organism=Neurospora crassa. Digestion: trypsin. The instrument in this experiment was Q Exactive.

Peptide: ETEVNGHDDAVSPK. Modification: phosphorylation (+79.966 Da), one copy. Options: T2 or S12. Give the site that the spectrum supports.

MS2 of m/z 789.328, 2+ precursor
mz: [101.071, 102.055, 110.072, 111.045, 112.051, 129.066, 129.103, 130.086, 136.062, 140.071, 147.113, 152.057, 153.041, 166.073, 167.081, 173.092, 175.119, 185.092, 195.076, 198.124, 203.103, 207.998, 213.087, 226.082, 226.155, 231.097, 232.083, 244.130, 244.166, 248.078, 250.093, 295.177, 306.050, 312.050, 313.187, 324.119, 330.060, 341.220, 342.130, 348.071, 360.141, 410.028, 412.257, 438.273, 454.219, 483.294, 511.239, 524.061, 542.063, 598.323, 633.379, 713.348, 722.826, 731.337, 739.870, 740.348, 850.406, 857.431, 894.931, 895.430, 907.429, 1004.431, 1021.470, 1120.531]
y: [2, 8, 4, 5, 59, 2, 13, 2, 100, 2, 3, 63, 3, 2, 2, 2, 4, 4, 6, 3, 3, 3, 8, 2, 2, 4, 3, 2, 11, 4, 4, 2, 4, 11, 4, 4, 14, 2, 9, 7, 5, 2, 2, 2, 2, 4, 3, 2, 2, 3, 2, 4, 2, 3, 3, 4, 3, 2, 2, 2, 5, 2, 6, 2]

Ion evidence (b2 at 231.097 and b3 at 360.141) fits S12, not T2. The modified site is S12, giving ETEVNGHDDAVS(ph)PK.

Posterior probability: 99%
Fragment matches:
102.055 → a1
110.072 → imm(H)
129.103 → y1-18
130.086 → y1-17
147.113 → y1
203.103 → a2
213.087 → b2-18
226.155 → y2-18
231.097 → b2
244.166 → y2
313.187 → y3-98
342.130 → b3-18
360.141 → b3
412.257 → y4-98
454.219 → y9-98^2+
483.294 → y5-98
511.239 → y10-98^2+
598.323 → y6-98
713.348 → y7-98
740.348 → p-98^2+
850.406 → y8-98
907.429 → y9-98
1021.470 → y10-98
1120.531 → y11-98